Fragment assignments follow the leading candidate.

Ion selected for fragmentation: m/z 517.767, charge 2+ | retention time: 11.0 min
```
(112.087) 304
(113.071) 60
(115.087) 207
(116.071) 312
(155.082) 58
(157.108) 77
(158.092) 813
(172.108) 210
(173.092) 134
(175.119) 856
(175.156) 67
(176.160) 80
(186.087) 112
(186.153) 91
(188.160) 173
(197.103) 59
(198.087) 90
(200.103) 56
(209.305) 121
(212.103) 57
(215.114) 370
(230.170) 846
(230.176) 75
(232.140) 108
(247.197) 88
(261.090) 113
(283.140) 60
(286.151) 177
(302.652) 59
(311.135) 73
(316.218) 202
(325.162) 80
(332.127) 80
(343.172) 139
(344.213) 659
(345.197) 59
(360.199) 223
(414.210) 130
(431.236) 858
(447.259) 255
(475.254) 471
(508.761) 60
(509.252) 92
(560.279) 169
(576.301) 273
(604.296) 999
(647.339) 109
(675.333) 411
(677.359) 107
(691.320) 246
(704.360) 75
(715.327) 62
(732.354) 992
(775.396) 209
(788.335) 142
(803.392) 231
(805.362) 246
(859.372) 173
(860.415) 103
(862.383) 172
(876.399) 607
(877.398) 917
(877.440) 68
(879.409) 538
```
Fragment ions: y1 175.119 | y2 232.140 | y4 360.199 | y5 431.236 | y6 560.279 | y7 691.320 | b1 344.213 | b2 475.254 | b3 604.296 | b4 675.333 | b5 732.354 | b6 803.392 | b7 860.415 | y1-H2O 157.108 | y1-NH3 158.092 | y2-NH3 215.114 | y3-NH3 286.151 | y4-NH3 343.172 | y5-NH3 414.210 | b5-NH3 715.327 | a1 316.218 | a2 447.259 | a3 576.301 | a4 647.339 | a5 704.360 | a6 775.396 | p-H2O++ 508.761 | p-NH3++ 509.252 | internal-GAG 186.087 | internal-AGA 200.103 | internal-ME 261.090 | internal-MEA 332.127 | R-NH3 immonium 112.087 | intact tag 230.170
Sequence: (tmt)-NMEAGAGR (firm)
Formula: C38[13C]4H72N13[15N]O14S
Calculated monoisotopic mass: 1033.5178 Da
Explained intensity: 68%
Protein match: Triokinase/FMN cyclase (TKFC, Q3LXA3)
Taxon: Homo sapiens
Observed mass: 1033.519 Da
Order not fixed by the main ion series: none

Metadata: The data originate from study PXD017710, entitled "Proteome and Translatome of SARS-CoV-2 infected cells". Biological source: Homo sapiens. Conditions of this sample: run type: fraction series; material: cells; fraction: 2. Digestion protease: trypsin. Recorded with HCD fragmentation (instrument: Q Exactive HF).